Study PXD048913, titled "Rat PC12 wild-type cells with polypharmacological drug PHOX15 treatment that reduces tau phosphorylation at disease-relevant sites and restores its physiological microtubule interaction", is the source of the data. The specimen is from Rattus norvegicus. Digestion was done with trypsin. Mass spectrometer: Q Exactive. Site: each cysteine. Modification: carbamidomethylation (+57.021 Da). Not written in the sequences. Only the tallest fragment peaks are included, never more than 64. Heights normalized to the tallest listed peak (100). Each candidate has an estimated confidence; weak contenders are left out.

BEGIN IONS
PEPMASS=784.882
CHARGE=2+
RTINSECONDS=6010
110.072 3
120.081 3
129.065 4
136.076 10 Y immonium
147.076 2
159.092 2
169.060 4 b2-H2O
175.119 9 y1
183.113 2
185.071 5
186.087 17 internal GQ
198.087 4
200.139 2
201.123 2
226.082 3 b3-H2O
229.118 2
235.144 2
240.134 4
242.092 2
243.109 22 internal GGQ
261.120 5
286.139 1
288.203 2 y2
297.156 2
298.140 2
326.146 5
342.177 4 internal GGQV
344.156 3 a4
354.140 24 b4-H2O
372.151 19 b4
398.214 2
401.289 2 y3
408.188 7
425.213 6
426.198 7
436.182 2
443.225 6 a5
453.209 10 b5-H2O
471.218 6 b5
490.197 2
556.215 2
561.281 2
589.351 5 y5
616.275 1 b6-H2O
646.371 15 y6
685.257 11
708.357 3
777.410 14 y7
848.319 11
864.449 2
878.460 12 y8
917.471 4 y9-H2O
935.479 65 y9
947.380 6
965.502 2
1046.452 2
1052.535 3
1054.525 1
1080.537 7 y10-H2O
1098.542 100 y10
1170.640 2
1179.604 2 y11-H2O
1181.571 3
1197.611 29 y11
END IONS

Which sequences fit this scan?
EGGQVYGTMGGMLIR
Estimated probability: 99%

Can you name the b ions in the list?
b4 and b5.

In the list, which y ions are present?
y1, y2, y3, y5, y6, y7, y8, y9, y10 and y11.